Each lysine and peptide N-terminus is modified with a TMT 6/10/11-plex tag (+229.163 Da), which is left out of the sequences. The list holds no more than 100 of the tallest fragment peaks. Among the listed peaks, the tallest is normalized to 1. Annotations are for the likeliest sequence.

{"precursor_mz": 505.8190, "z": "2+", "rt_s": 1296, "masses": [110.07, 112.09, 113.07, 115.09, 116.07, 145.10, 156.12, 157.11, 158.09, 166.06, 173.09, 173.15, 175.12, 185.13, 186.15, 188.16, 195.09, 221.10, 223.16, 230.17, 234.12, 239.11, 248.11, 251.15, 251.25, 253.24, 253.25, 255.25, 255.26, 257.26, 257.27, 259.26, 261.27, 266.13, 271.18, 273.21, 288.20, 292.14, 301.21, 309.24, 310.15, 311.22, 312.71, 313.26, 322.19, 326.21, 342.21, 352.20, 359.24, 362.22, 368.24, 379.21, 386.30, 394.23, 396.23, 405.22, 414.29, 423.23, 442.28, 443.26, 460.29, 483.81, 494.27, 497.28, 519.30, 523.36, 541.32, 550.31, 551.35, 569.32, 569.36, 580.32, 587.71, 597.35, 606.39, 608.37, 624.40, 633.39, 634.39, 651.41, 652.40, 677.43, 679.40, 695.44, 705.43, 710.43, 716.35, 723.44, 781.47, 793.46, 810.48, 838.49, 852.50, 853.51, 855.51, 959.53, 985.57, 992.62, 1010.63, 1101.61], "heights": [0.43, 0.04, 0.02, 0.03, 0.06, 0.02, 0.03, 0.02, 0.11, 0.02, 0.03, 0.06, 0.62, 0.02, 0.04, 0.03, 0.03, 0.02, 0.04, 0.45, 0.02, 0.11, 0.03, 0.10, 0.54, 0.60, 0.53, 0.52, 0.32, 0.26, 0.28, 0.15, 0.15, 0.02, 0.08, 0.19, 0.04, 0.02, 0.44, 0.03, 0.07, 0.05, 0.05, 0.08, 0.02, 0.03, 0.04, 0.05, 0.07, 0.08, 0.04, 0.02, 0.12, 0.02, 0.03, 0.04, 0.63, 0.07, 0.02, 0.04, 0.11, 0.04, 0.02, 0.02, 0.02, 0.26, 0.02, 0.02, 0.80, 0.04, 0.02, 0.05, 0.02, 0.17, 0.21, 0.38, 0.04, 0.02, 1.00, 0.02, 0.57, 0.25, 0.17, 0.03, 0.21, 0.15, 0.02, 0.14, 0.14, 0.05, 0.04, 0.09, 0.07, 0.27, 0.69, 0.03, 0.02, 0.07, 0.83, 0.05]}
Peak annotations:
y1 175.12
y2 288.20
y3 359.24
y4 460.29
y5 597.35
y6 710.43
b1 301.21
b2 414.29
b3 551.35
b4 652.40
b5 723.44
b5^2 362.22
y1-18 157.11
y1-17 158.09
y2-17 271.18
y3-17 342.21
y4-18 442.28
y4-17 443.26
y5-17 580.32
b4-18 634.39
b5-18 705.43
a1 273.21
a2 386.30
a3 523.36
a4 624.40
a5 695.44
prec 1010.63
internal TA-28 145.10
internal TA 173.09
internal AI 185.13
internal HT-18 221.10
internal LH-28 223.16
internal HT 239.11
internal LH 251.15
internal HTA-18 292.14
internal HTA 310.15
internal LHT 352.20
internal LHTA 423.23
H immonium 110.07
R-17 immonium 112.09
cleaved tag 230.17
Best candidate: ALHTAIR (high, 99%)
Chemical formula: C42[13C]4H80N13[15N]O11
Mass error: -0.1 ppm
Bonds covered: 6 of 6
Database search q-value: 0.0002
Neutral mass: 1009.623 Da

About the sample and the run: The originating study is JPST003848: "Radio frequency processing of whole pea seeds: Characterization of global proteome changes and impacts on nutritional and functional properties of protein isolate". Source organism: Lathyrus oleraceus subsp. oleraceus. Sample conditions: material: seed protein isolate. Enzymatic digestion was performed using trypsin. For these measurements the instrument was Q Exactive.